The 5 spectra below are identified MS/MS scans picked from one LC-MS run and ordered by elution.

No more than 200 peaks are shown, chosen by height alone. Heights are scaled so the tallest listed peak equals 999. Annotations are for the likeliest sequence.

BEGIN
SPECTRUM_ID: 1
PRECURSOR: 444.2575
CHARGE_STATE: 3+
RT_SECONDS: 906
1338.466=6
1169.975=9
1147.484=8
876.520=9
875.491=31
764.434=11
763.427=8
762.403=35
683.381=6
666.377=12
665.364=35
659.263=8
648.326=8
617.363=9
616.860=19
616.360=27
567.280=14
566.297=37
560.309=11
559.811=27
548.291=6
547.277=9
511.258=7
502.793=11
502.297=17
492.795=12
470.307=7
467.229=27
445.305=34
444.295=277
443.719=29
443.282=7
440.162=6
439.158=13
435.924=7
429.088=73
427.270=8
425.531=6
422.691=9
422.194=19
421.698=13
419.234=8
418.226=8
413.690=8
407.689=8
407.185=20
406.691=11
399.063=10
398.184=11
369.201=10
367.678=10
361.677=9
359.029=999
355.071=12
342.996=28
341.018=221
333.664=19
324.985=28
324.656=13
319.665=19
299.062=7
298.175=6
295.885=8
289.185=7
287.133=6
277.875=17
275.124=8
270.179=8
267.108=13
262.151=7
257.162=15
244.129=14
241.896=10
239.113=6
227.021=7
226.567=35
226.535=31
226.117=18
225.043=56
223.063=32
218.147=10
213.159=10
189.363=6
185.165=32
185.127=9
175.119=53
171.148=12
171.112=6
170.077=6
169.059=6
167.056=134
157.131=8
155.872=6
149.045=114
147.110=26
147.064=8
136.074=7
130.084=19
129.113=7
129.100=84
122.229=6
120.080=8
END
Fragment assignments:
| m/z | ion |
|---|---|
| 289.185 | y3 +AAK |
| 547.277 | y5 +EE |
| 762.403 | y7 +SK |
| 875.491 | y8 +L |
| 502.297 | y9++ +K |
| 559.811 | y10++ +D |
| 616.360 | y11++ +L |
| 213.159 | b2 +VL |
| 185.165 | a2 |
| 560.309 | y10++ iso1 |
| 616.860 | y11++ iso1 |
| 617.363 | y11++ iso2 |
Plausible peptides:
1. VLDKLSKEEAAK	0.90
Measured neutral mass: 1329.751 Da | Residues whose order the peaks leave open: S6-K7, A10-K12
Likely also present: HEGDKVVVYER [z=3] - y1 175.119, b4 439.158, y3 467.229, y4 566.297, y5 665.364, y6 764.434

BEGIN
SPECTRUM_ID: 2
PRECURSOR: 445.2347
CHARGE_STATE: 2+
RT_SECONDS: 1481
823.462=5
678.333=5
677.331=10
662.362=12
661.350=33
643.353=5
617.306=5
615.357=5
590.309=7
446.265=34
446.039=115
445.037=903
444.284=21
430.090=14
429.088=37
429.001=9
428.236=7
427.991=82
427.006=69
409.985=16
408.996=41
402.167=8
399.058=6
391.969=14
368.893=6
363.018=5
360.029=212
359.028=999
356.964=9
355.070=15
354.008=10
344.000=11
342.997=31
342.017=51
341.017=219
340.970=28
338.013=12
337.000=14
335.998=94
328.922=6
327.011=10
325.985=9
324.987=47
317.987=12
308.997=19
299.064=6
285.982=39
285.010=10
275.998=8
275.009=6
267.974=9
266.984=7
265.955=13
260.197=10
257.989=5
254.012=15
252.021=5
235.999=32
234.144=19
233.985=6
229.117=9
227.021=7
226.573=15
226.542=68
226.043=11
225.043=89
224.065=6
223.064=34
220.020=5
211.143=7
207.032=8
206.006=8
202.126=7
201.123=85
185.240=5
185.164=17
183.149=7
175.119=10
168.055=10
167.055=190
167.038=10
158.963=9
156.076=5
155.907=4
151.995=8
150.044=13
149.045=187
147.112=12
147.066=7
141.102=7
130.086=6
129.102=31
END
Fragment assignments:
| m/z | ion |
|---|---|
| 147.112 | y1 +K |
| 260.197 | y2 +L |
| 590.309 | y5 +SNE |
| 661.350 | y6 +A |
| 229.117 | b2 +DI |
| 129.102 | y1-H2O |
| 130.086 | y1-NH3 |
| 643.353 | y6-H2O |
| 201.123 | a2 |
| 202.126 | a2 iso1 |
Plausible peptides:
1. DIASNELK	0.90
From protein: Heat shock protein 70 (FOMPIDRAFT_1025113, S8DVH0) | Protein positions: 127-134 | Measured neutral mass: 888.455 Da | Residues whose order the peaks leave open: D1-I2, S4-E6

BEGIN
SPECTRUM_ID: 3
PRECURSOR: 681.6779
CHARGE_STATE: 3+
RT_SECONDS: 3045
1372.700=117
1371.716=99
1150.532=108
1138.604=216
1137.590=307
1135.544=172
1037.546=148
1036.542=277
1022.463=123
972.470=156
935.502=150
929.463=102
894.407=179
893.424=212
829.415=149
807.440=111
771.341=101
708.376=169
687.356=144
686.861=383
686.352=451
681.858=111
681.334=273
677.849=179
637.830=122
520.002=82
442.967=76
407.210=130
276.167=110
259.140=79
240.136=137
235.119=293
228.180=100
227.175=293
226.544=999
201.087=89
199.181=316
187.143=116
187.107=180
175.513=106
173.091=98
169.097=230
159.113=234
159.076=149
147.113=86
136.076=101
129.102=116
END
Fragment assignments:
| m/z | ion |
|---|---|
| 276.167 | y2 +TR |
| 407.210 | y3 +M |
| 708.376 | y6 +STI |
| 807.440 | y7 +V |
| 935.502 | y8 +Q |
| 1036.542 | y9 +T |
| 1137.590 | y10 +T |
| 637.830 | y11++ +H |
| 1371.716 | y12 +P |
| 686.352 | y12++ |
| 972.470 | y18++ |
| 187.107 | b2 +VS |
| 259.140 | y2-NH3 |
| 677.849 | y12-NH3++ |
| 169.097 | b2-H2O |
| 240.136 | b3-H2O |
| 159.113 | a2 |
| 159.076 | internal SA |
| 173.091 | internal AE-CO |
| 201.087 | internal AE |
| 235.119 | internal PH |
| 1037.546 | y9 iso1 |
| 1138.604 | y10 iso1 |
Plausible peptides:
1. VSAEGLDPHTTQVSTIMTR	0.99
From protein: CBS-domain-containing protein (FOMPIDRAFT_1024352, S8E6X9) | Protein positions: 162-180 | Measured neutral mass: 2042.012 Da | Residues whose order the peaks leave open: A3-D7, S14-I16, T18-R19

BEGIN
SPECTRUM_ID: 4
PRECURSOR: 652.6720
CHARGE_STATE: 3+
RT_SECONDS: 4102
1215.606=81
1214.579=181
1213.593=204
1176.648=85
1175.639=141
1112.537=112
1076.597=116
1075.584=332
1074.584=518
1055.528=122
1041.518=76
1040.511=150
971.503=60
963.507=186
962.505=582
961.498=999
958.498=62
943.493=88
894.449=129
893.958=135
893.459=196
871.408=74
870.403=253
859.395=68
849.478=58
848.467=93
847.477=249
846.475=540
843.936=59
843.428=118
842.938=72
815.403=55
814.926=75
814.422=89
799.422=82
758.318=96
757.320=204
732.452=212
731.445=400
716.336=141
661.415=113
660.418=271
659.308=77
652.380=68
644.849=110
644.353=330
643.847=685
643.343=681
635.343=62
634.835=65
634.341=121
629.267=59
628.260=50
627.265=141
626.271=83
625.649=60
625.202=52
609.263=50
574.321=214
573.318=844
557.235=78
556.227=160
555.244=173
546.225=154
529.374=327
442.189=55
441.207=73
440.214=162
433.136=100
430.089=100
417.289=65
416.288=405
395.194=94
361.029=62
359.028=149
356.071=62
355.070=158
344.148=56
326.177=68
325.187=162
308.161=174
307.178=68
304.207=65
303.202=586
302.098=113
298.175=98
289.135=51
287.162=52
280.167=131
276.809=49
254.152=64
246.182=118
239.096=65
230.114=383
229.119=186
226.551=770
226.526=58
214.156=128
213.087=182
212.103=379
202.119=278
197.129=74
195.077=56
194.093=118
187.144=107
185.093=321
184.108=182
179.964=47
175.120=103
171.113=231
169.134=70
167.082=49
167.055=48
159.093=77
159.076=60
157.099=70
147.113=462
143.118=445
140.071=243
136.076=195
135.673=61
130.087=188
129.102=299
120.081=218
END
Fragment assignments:
| m/z | ion |
|---|---|
| 175.120 | y1 +R |
| 573.318 | y5 |
| 287.162 | y5++ |
| 814.422 | y14++ |
| 842.938 | y15++ +G |
| 893.459 | y16++ +T |
| 171.113 | b2 +AV |
| 634.835 | b12++ |
| 289.135 | y2-NH3 |
| 254.152 | b3-H2O |
| 143.118 | a2 |
| 120.081 | F immonium |
| 574.321 | y5 iso1 |
| 814.926 | y14++ iso1 |
| 893.958 | y16++ iso1 |
Plausible peptides:
1. AVTGPVIDRDFPDPGLMR	0.90
From protein: Arabinanase/levansucrase/invertase (FOMPIDRAFT_39706, S8F911) | Protein positions: 27-44 | Measured neutral mass: 1954.994 Da | Residues whose order the peaks leave open: A1-V2, P5-P12, P14-M17
Likely also present: QTIDDAMLLGVK [z=2] - y1 147.113, b2 230.114, y2 246.182, y3 303.202, y4 416.288, y5 529.374, y6 660.418, y8 846.475, y10 1074.584, y11 1175.639

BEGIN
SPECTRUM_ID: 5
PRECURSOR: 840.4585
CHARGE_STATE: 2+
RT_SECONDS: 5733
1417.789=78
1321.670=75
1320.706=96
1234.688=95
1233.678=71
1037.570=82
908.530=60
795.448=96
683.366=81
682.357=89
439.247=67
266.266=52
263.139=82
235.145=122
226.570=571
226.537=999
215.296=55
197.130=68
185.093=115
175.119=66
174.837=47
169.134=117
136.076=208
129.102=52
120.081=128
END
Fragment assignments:
| m/z | ion |
|---|---|
| 682.357 | y5 |
| 795.448 | y6 +I |
| 908.530 | y7 +L |
| 1037.570 | y8 +E |
| 1233.678 | y10 +PV |
| 1320.706 | y11 +S |
| 1417.789 | y12 +P |
| 263.139 | b2 +VY |
| 129.102 | y1-H2O |
| 235.145 | a2 |
| 136.076 | Y immonium |
| 683.366 | y5 iso1 |
| 1234.688 | y10 iso1 |
Plausible peptides:
1. VYPSPVELIMIYQK	0.99
Measured neutral mass: 1678.902 Da | Residues whose order the peaks leave open: V1-Y2, P5-V6, M10-K14

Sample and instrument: The specimen is from Fomitopsis pinicola. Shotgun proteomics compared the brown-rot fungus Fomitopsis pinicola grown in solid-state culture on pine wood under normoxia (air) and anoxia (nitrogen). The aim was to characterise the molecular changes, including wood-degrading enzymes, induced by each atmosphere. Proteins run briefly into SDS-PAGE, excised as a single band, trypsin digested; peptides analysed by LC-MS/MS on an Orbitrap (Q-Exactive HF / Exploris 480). The peptides result from digestion with trypsin. Instrument | Orbitrap Exploris 480.